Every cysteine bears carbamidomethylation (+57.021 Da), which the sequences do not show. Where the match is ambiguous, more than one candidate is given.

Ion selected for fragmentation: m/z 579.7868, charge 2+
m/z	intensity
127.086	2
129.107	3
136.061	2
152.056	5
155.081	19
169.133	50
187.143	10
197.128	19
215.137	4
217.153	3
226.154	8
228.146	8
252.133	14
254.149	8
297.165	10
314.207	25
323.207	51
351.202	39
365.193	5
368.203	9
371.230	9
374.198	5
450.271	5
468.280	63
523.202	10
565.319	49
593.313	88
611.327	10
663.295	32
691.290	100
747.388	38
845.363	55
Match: RAS(ph)AGPAPGPVV
Certainty: 0.99
Elemental formula: C47H80N15O17P; Mass error: -0.3 ppm; Explained intensity: 80%; Cleavages seen: 6 of 11; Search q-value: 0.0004; Species: Homo sapiens; Precursor neutral mass: 1157.559 Da
Interpreted peaks:
| m/z | ion |
|---|---|
| 217.153 | y2 |
| 314.207 | y3 |
| 371.230 | y4 |
| 468.280 | y5 |
| 228.146 | b2 |
| 523.202 | b5 |
| 691.290 | b7 |
| 845.363 | b9 |
| 297.165 | b3-H3PO4 |
| 368.203 | b4-H3PO4 |
| 593.313 | b7-H3PO4 |
| 747.388 | b9-H3PO4 |
| 374.198 | b9-H3PO4++ |
| 663.295 | a7 |
| 127.086 | int. GP-CO |
| 155.081 | int. GP |
| 169.133 | int. PV-CO |
| 197.128 | int. PV |
| 252.133 | int. PGP |
| 254.149 | int. GPV |
| 351.202 | int. PGPV |

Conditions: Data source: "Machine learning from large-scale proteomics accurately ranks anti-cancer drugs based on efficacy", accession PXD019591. Source organism: Homo sapiens. Sample details: material: cancer cell line. Peptides were generated by digestion with trypsin. The instrument in this experiment was Q Exactive Plus.